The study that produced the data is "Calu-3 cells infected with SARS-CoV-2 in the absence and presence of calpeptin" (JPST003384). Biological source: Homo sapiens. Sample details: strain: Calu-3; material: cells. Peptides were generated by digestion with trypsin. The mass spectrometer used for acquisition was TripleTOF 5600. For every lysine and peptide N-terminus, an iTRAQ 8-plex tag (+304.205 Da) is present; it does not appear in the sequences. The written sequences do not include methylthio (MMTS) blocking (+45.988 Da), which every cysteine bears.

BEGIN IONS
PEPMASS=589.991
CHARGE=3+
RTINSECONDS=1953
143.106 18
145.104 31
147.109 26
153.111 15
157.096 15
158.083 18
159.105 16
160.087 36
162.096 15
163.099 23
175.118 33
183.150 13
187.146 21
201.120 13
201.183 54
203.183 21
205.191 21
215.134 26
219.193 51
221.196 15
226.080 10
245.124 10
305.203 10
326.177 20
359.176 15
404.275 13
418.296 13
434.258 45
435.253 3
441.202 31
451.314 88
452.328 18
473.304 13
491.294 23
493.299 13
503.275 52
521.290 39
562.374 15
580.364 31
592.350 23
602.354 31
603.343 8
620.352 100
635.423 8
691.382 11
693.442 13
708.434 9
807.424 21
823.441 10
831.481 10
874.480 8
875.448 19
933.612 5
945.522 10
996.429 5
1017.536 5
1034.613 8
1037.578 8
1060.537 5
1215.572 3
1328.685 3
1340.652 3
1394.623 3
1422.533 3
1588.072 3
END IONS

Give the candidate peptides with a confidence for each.
ESVPLDDQEK
Chance of being right: 99%

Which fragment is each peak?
{"434.258": "b1", "451.314": "y1", "493.299": "a2", "503.275": "b2-H2O", "521.290": "b2", "580.364": "y2", "592.350": "a3", "602.354": "b3-H2O", "620.352": "b3", "691.382": "y3-NH3", "823.441": "y4", "945.522": "b6", "1060.537": "b7"}

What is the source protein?
GPI-anchor transamidase component PIGS (PIGS, Q96S52), residues 72 to 81.

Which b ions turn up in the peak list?
b1, b2, b3, b6 and b7.